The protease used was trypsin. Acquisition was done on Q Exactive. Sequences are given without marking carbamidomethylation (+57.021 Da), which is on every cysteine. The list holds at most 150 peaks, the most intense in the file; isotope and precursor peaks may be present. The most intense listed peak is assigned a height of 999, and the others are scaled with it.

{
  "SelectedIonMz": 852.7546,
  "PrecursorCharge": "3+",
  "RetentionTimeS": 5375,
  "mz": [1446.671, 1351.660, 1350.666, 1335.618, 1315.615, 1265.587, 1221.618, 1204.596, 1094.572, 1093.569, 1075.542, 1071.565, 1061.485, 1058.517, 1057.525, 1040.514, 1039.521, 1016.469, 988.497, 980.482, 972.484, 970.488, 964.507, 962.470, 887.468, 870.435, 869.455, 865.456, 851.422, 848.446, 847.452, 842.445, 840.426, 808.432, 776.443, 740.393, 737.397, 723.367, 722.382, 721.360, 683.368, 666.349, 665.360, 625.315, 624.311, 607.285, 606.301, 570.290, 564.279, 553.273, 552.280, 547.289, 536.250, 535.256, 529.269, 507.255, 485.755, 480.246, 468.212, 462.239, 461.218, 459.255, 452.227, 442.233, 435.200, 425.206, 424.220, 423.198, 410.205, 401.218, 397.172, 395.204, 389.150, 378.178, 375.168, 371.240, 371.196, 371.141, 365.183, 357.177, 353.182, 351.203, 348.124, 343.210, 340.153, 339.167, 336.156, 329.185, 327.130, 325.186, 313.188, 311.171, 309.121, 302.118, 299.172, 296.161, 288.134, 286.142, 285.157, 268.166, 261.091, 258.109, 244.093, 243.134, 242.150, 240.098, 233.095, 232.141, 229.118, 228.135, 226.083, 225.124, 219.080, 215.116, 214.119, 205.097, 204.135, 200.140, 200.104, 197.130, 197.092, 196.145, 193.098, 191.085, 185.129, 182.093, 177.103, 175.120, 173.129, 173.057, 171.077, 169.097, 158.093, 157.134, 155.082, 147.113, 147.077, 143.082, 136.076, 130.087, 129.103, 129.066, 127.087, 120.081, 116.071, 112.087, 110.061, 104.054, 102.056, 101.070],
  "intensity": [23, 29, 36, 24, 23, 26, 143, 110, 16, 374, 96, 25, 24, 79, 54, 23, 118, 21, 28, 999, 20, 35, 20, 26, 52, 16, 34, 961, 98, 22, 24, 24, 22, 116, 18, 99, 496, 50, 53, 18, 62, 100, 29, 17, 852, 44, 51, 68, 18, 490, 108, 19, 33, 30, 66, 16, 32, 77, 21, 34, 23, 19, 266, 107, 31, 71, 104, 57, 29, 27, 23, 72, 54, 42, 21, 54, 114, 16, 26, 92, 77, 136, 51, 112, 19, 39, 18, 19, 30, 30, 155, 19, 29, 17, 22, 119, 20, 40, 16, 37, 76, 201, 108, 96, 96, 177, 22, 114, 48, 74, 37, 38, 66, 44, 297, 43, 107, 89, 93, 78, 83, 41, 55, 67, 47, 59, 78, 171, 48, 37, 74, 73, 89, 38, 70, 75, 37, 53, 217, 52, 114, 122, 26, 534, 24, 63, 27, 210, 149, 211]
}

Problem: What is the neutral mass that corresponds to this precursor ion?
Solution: Mass (neutral) 2555.242 Da, computed as (m/z − 1.00728) × 3.

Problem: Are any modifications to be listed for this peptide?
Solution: None to report.

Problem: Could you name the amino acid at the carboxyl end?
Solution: That is arginine (R).

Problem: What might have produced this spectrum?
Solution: QALEQLGFTSMEQLDGAIATGYGR, probability 0.99

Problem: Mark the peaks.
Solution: 101.070 is a(1), 102.056 is E immonium, 104.054 is M immonium, 112.087 is R-NH3 immonium, 120.081 is F immonium, 129.066 is int(GA), 136.076 is Y immonium, 157.134 is int(AL-CO), 158.093 is y(1)-NH3, 173.057 is int(DG), 175.120 is y(1), 177.103 is int(GF-CO), 182.093 is b(2)-H2O, 185.129 is int(AL), 191.085 is int(SM-CO), 200.104 is b(2), 205.097 is int(GF), 215.116 is y(2)-NH3, 219.080 is int(SM), 225.124 is int(LE-H2O), 229.118 is int(LD), 232.141 is y(2), 233.095 is int(ME-CO), 240.098 is int(EQ-H2O), 242.150 is int(QL), 243.134 is int(LE), 244.093 is int(DGA), 258.109 is int(EQ), 261.091 is int(ME), 286.142 is int(LDG), 296.161 is b(3)-NH3, 299.172 is int(QLG), 313.188 is b(3), 336.156 is int(FTS), 348.124 is int(SME), 353.182 is int(LEQ-H2O), 357.177 is int(QLD), 371.141 is int(MEQ-H2O), 371.196 is int(LEQ), 378.178 is y(3)-NH3, 389.150 is int(MEQ), 395.204 is y(3), 424.220 is b(4)-H2O, 425.206 is b(4)-NH3, 435.200 is y(4)-NH3, 442.233 is b(4), 452.227 is y(4), 535.256 is y(5)-H2O, 536.250 is y(5)-NH3, 547.289 is y(11)²⁺, 552.280 is b(5)-H2O, 553.273 is y(5), 570.290 is b(5), 606.301 is y(6)-H2O, 607.285 is y(6)-NH3, 624.311 is y(6), 625.315 is y(6) isotope, 665.360 is b(6)-H2O, 666.349 is b(6)-NH3, 683.368 is b(6), 722.382 is b(7)-H2O, 723.367 is b(7)-NH3, 737.397 is y(7), 740.393 is b(7), 808.432 is y(8), 847.452 is y(9)-H2O, 865.456 is y(9), 869.455 is b(8)-H2O, 870.435 is b(8)-NH3, 887.468 is b(8), 962.470 is y(10)-H2O, 980.482 is y(10), 1057.525 is b(10)-H2O, 1058.517 is b(10)-NH3, 1075.542 is b(10), 1093.569 is y(11), 1094.572 is y(11) isotope, 1204.596 is y(12)-NH3, 1221.618 is y(12), 1335.618 is b(12), 1350.666 is y(13), 1351.660 is y(13) isotope, 1446.671 is b(13)-NH3

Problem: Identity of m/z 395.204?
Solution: Peak at m/z 395.204, assigned y(3): the last 3 residues (YGR), charge 1+.